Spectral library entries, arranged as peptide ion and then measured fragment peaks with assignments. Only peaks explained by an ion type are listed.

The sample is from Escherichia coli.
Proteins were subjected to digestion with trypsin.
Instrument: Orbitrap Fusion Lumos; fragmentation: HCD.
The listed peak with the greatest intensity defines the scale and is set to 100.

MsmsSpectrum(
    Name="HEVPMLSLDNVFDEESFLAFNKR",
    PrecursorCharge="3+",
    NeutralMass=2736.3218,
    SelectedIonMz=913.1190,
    peak_list=[(175.119,7,"y1"),(201.124,3,"LS internal"),(229.101,4,"PM internal"),(239.115,7,"a2"),(249.099,6,"b2-H2O"),(267.110,42,"b2"),(314.208,2,"LSL internal"),(348.168,32,"b3-H2O"),(366.178,58,"b3"),(388.693,3,"b7-H2O 2+"),(392.147,2,"FDE internal"),(417.258,6,"y3"),(445.235,4,"b8-H2O 2+"),(564.327,11,"y4"),(594.273,4,"b5"),(618.310,12,"b11 2+"),(620.822,5,"y10 2+"),(635.364,18,"y5"),(657.330,6,"PMLSLD internal"),(678.336,2,"y11 2+"),(678.838,3,"y11 2+ M+1"),(707.357,14,"b6"),(748.449,12,"y6"),(751.870,5,"y12 2+"),(776.379,5,"b7-H2O"),(791.394,3,"y20 3+"),(794.390,5,"b7"),(858.426,5,"y14 2+"),(895.518,10,"y7"),(907.116,8,"prec-H2O 3+"),(915.939,3,"y15 2+"),(972.484,3,"y16 2+"),(982.550,17,"y8"),(1015.998,10,"y17 2+"),(1022.502,11,"b9"),(1072.540,6,"y18 2+"),(1111.592,13,"y9"),(1136.544,16,"b10"),(1177.584,3,"y20-H2O 2+"),(1178.079,6,"y20-NH3 2+"),(1186.587,100,"y20 2+"),(1217.612,4,"b11-H2O"),(1222.630,3,"y10-H2O"),(1227.611,3,"y21-NH3 2+"),(1235.613,14,"b11"),(1236.121,36,"y21 2+"),(1240.635,13,"y10"),(1300.640,8,"y22 2+"),(1355.663,20,"y11"),(1382.680,4,"b12"),(1485.714,3,"y12-NH3"),(1497.709,4,"b13"),(1502.731,32,"y12"),(1601.800,3,"y13"),(1715.843,5,"y14"),(1830.871,4,"y15")]
)
Match confidence: near certain, 99%